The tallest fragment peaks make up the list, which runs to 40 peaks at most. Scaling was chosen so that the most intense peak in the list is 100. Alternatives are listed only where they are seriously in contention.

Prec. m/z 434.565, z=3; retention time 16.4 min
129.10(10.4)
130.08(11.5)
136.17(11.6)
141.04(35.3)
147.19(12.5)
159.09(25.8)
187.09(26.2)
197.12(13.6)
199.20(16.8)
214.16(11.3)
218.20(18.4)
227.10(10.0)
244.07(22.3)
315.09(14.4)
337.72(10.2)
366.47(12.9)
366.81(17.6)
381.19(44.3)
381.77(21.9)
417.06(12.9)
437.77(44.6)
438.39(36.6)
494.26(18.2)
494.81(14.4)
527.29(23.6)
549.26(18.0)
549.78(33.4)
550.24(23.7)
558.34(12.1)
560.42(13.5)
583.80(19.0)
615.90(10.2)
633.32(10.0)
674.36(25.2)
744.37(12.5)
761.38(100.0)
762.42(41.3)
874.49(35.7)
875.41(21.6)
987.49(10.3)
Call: ADQLLSNGREAK
Reliability: 99%
PTMs: none; Monoisotopic mass: 1300.6735 Da; Share of listed intensity explained: 59%; Bond coverage: 9 of 11; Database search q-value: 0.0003; Species: Homo sapiens; Precursor neutral mass: 1300.673 Da; Order taken from the database: G8-E10
Peaks accounted for: 147.19: y1 | 218.20: y2 | 560.42: y5 | 674.36: y6 | 337.72: y6²⁺ | 761.38: y7 | 381.19: y7²⁺ | 874.49: y8 | 437.77: y8²⁺ | 987.49: y9 | 494.26: y9²⁺ | 558.34: y10²⁺ | 615.90: y11²⁺ | 187.09: b2 | 315.09: b3 | 129.10: y1-H2O | 130.08: y1-NH3 | 744.37: y7-NH3 | 159.09: a2 | 762.42: y7 13C | 875.41: y8 13C

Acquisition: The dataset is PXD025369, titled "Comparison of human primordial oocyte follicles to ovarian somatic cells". The sample was sourced from Homo sapiens. Enzyme used for proteolysis: trypsin. Mass spectrometer: Orbitrap Eclipse. Fragmentation method: HCD. Expect fragment mass errors of up to 0.5 m/z.